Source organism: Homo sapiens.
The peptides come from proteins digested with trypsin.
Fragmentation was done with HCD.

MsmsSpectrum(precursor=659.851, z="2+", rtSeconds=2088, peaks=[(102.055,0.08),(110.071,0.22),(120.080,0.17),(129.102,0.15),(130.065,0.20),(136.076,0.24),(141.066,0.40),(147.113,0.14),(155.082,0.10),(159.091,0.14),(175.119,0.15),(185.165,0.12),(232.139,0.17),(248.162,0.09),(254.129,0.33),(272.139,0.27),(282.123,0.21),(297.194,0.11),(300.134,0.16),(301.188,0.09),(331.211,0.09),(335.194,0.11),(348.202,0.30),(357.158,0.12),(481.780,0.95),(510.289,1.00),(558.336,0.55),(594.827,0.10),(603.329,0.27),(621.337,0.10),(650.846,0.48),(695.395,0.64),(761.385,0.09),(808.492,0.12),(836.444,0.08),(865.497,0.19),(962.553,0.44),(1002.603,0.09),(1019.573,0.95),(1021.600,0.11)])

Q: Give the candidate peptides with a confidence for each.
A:
#1 (ac)-AWGPGLHGGIVGR, probability 99%

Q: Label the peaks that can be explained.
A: imm. H 110.071, int(GP) 155.082, imm. W 159.091, y1+ 175.119, y2+ 232.139, a2+ 272.139, b2-H2O+ 282.123, b2+ 300.134, y3+ 331.211, y7++ 348.202, b3+ 357.158, y10++ 481.780, y11++ 510.289, y6+ 558.336, y12-NH3++ 594.827, y12++ 603.329, precursor-H2O++ 650.846, y7+ 695.395, b7+ 761.385, y8+ 808.492, y9+ 865.497, y10+ 962.553, y11+ 1019.573

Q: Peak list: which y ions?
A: y1, y2, y3, y6, y7, y8, y9, y10, y11 and y12.

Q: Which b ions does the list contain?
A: b2, b3 and b7.

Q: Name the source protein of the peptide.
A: Filamin-B (FLNB, O75369), residues 554 to 566.

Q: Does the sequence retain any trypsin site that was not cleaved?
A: No, none.